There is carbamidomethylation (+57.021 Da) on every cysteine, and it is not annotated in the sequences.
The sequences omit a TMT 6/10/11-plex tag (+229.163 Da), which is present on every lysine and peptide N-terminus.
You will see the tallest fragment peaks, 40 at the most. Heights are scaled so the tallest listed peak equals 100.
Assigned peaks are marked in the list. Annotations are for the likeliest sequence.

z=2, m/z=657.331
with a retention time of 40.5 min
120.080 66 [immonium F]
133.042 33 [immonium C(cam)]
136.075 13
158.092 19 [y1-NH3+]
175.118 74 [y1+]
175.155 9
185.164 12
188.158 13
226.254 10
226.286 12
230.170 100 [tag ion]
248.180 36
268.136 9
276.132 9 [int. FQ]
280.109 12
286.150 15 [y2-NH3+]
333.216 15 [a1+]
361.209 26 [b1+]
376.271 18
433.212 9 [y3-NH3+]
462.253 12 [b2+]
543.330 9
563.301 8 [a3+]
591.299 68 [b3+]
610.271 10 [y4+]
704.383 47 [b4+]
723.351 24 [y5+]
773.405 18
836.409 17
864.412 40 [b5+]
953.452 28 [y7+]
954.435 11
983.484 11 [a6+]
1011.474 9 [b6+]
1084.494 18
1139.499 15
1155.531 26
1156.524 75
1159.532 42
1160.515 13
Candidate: MTELCFQR
Certainty: firm, 99%
Next best: none
Molecular formula: C53[13C]4H93N14[15N]O16S2
Cleavages seen: 7 of 7
Protein: Mitochondrial import inner membrane translocase subunit Tim10 B (TIMM10B, Q9Y5J6)
Taxon: Homo sapiens

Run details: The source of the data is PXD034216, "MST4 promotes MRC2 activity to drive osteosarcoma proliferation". Organism(s): Homo sapiens. Recorded for this sample: strain: SaOS-2; material: osteosarcoma cells; tmt mix: MST4 overexpression and empty vector control, three replicates each. Proteins were digested with trypsin. Mass spectrometer Orbitrap Fusion, fragmentation HCD.